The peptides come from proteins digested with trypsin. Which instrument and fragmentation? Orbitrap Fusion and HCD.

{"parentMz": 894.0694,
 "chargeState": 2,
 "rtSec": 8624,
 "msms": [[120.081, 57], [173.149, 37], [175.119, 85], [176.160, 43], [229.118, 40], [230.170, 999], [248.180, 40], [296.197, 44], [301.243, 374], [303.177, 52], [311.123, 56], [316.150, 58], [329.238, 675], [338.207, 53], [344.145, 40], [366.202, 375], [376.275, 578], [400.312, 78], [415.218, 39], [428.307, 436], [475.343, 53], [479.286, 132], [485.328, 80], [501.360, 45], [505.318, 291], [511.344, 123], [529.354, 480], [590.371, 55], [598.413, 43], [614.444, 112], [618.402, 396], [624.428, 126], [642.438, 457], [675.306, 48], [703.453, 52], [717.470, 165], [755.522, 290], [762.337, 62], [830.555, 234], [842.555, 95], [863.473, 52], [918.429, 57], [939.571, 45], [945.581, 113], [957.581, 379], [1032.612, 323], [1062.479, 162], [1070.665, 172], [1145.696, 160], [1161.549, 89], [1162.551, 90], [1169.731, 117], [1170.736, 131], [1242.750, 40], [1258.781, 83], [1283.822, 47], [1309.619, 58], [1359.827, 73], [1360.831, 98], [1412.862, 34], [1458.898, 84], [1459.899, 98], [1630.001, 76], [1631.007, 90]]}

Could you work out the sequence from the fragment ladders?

Precursor m/z 894.0694 at 2+ works out to 1786.124 Da neutral mass.

Reading from the C-terminal end, the y series starts at water plus a proton (19.018):
y1 376.275: +357.257 = K(+229.16)
y2 505.318: +129.043 = E
y3 618.402: +113.084 = L/I
y4 717.470: +99.068 = V
y5 830.555: +113.085 = L/I
y6 945.581: +115.026 = D
y7 1032.612: +87.031 = S
y8 1145.696: +113.084 = L/I
y9 1258.781: +113.085 = L/I
y10 1359.827: +101.046 = T
y11 1458.898: +99.071 = V
MH+ exceeds the last y ion by 328.23, corresponding to V with the terminal +229.16

Reading from the N-terminal end, the b series starts at a proton (1.007):
b1 329.238: +328.231 = V with the terminal +229.16
b2 428.307: +99.069 = V
b3 529.354: +101.047 = T
b4 642.438: +113.084 = L/I
b5 755.522: +113.084 = L/I
b6 842.555: +87.033 = S
b7 957.581: +115.026 = D
b8 1070.665: +113.084 = L/I
b9 1169.731: +99.066 = V
(MH+ - H2O) less the final b ion: 599.39 = a gap that this step does not resolve

The peptide in the match is [TMT6plex]-VVTLISDLVLEK[TMT6plex], at 1786.122 Da by calculation. Caveat: nothing in these steps tells L from I.

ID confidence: secure, 99%
Interpreted peaks: 230.170: whole tag | 329.238: b1 | 376.275: y1 | 529.354: b3 | 642.438: b4 | 428.307: b2 | 618.402: y3 | 957.581: b7 | 301.243: a1 | 1032.612: y7 | 505.318: y2 | 755.522: b5 | 830.555: y5 | 1070.665: b8 | 717.470: y4 | 1145.696: y8 | 1170.736: b9 iso1 | 624.428: b4-18 | 511.344: b3-18 | 1169.731: b9 | 945.581: y6 | 614.444: a4 | 1459.899: y11 iso1 | 1360.831: y10 iso1 | 842.555: b6 | 1458.898: y11 | 1258.781: y9 | 400.312: a2 | 1359.827: y10 | 316.150: ISD internal | 939.571: b7-18 | 501.360: a3 | 229.118: DL internal | 415.218: SDLV internal